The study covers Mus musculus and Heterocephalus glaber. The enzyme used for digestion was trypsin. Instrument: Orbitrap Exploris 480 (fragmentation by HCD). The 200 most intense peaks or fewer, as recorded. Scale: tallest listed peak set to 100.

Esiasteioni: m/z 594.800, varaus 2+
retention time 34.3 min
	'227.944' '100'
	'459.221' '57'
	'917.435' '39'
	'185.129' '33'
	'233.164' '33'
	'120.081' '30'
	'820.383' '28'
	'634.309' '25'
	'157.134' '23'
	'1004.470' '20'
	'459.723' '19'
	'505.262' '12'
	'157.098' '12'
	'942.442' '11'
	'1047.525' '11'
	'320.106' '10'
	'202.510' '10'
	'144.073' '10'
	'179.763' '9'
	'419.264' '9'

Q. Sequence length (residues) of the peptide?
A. Length: 11 residues.

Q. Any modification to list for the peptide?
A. None to report.

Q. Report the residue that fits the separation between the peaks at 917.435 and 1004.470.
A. The distance between the peaks is 87.035, which fits the residue mass of serine (S), 87.032.

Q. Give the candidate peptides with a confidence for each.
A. LASPWEETAGK (0.99)

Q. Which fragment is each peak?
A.
* 157.13 = a2
* 185.13 = b2
* 459.22 = y8^2
* 459.72 = y8^2 isotope
* 505.26 = y5
* 634.31 = y6
* 820.38 = y7
* 917.44 = y8
* 1004.47 = y9